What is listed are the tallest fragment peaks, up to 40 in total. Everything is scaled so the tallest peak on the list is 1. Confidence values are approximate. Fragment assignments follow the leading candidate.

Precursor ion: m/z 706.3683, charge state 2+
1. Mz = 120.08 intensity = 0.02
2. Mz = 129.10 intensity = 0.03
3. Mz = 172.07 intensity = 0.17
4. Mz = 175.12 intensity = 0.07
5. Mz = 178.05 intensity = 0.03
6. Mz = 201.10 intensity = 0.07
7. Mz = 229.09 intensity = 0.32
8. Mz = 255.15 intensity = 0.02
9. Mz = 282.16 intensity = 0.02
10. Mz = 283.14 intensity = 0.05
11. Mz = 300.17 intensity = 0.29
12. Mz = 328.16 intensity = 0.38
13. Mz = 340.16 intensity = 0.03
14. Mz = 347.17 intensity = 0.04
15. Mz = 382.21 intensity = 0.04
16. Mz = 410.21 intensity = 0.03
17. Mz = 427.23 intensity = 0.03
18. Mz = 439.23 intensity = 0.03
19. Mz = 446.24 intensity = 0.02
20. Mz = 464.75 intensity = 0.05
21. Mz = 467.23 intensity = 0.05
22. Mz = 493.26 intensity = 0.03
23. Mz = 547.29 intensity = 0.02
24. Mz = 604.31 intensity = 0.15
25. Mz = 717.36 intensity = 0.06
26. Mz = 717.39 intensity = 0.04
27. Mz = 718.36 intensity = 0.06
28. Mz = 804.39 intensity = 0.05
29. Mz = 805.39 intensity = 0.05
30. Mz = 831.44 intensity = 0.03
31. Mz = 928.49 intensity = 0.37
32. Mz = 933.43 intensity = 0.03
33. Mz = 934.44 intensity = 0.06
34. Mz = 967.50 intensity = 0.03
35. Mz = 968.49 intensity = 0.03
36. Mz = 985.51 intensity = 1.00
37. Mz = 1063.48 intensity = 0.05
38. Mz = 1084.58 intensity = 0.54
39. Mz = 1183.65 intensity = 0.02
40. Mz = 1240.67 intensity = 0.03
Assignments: 175.12 y1 | 347.17 y3 | 446.24 y4 | 547.29 y5 | 604.31 y6 | 717.39 y7 | 831.44 y8 | 928.49 y9 | 464.75 y9(2+) | 985.51 y10 | 493.26 y10(2+) | 1084.58 y11 | 1183.65 y12 | 1240.67 y13 | 172.07 b2 | 229.09 b3 | 328.16 b4 | 427.23 b5 | 967.50 y10-H2O | 968.49 y10-NH3 | 201.10 a3 | 300.17 a4 | 382.21 int GPNL
Candidate sequences:
1. [Carbamidomethyl]-GGGVVGPNLGTVGDR (confidence 55%)

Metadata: Material from Candidatus Kuenenia stuttgartensis was analysed. Sample details: run type: fraction series; strain: CSTR1; material: cell extract; extract: size exclusion fraction F3 (0.5 mL); fraction: F3. Cleaved with trypsin. MS2 spectra: HCD, acquired on Orbitrap Fusion.